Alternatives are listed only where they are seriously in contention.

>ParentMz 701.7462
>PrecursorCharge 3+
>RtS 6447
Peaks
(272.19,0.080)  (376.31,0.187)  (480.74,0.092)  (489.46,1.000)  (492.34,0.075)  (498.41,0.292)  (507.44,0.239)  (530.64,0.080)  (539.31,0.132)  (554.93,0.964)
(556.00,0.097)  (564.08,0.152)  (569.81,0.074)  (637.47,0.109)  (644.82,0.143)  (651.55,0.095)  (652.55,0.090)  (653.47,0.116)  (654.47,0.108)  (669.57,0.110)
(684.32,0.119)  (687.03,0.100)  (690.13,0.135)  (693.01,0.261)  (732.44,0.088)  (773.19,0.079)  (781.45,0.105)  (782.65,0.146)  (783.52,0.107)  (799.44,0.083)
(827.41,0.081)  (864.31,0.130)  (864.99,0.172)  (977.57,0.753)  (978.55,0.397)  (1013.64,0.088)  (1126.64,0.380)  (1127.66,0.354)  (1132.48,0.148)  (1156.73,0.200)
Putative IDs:
#1 (tmt)-IGGVIQDTLPVQNYK(tmt) - 99%
Monoisotopic mass: 2102.2141 Da | Precursor error: +1.3 ppm | Explained intensity: 61% | Backbone bonds with an ion: 7 of 14 | Precursor neutral mass: 2102.217 Da | Order taken from the database: I1-I5, Q6-T8, P10-V11
Fragment ions: 376.31 (y1), 489.46 (y6^2+), 498.41 (b8-18^2+), 507.44 (b8^2+), 539.31 (y2), 554.93 (b9-18^2+), 564.08 (b9^2+), 651.55 (b5-18), 653.47 (y3), 669.57 (b5), 781.45 (y4), 977.57 (y6), 978.55 (y6 isotope), 1013.64 (b8), 1126.64 (b9)

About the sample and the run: Origin (species): Homo sapiens. Conditions of this sample: fraction: 18. The peptides result from digestion with trypsin. Run on Orbitrap Fusion Lumos, fragmented with CID. Low-resolution MS/MS; allow 0.5 m/z on fragment masses.